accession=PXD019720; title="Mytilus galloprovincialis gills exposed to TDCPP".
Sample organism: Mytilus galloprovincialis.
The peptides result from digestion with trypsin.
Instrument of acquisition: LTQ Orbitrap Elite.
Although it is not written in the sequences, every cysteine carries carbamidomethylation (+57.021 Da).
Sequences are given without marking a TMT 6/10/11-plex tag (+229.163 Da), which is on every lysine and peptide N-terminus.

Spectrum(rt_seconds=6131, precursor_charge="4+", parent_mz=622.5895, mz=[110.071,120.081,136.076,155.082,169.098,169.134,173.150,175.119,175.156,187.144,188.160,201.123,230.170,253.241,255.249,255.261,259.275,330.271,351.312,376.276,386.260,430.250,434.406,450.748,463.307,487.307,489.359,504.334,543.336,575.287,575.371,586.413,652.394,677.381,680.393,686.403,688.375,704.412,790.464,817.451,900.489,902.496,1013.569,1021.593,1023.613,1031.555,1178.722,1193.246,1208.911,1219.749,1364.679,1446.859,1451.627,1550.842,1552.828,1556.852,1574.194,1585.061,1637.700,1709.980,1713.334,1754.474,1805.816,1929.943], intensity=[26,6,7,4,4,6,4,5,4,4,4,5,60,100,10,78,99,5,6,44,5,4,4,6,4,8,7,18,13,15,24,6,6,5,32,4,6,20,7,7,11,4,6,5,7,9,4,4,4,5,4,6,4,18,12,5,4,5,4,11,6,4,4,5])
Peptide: EAIHHT[Dehydrated]LQQTANDLEAQK (0.85)
PTMs: dehydration on T6
Bond coverage: 10 of 17
Protein match: Tektin (MGAL_10B039022, A0A8B6CY60)
Position in protein: 240-257
Order taken from the database: E1-A2, Q8-L14
Peak identities: imm(H) 110.071 | tag ion 230.170 | y1 376.276 | b2 430.250 | b6++ 450.748 | y2-NH3 487.307 | y2 504.334 | b3 543.336 | y3 575.371 | a4 652.394 | b4 680.393 | y4-H2O 686.403 | y4 704.412 | b5 817.451 | b6 900.489 | b7 1013.569